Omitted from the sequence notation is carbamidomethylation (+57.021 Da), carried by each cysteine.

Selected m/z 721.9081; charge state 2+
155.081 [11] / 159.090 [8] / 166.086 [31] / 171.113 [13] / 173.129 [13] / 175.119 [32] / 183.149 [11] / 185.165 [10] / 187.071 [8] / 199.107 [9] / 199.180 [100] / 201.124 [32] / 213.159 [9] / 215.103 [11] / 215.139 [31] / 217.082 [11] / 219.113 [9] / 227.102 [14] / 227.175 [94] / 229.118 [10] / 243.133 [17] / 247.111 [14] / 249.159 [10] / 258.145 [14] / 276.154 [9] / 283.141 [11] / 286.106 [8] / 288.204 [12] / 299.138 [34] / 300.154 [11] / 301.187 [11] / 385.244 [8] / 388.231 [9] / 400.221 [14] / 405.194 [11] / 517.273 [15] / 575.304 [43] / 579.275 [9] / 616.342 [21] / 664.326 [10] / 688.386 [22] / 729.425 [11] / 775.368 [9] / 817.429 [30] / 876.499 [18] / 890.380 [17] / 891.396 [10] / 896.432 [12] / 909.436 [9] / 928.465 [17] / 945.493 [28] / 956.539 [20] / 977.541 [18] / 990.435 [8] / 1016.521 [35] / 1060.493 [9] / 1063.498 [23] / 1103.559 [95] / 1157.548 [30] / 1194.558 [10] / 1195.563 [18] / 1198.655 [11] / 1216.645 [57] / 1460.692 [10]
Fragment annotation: y2 at 276.154, y3 at 405.194, y5 at 575.304, y6 at 688.386, y7 at 817.429, y8 at 945.493, y9 at 1016.521, y10 at 1103.559, y11 at 1216.645, b2 at 227.175, y2-H2O at 258.145, y8-NH3 at 928.465, a2 at 199.180, internal LG at 171.113, internal LS-CO at 173.129, internal LS at 201.124, internal EL-CO at 215.139, internal EL at 243.133, internal ELG at 300.154, internal LLSA at 385.244, internal LSAQ at 400.221
Sequences that fit:
#1 LLLSAQELGLEEK [0.99]
Molecular formula: C64H111N15O22
Monoisotopic mass: 1441.8028 Da
Error: -0.8 ppm
From protein: Phenylalanine--tRNA ligase beta subunit (pheT, O67620)
Taxon: Aquifex aeolicus
Observed mass: 1441.802 Da
Peptide ends: one end was not made by the enzyme

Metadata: The sample was taken from Aquifex aeolicus. Experimental condition: strain: VF5; material: cells; medium: SME mineral medium with thiosulfate under H2/CO2; time: late exponential phase; extract: total protein extract (5% SDS), S-Trap digestion. The protease used was trypsin. Setup: Q Exactive, HCD.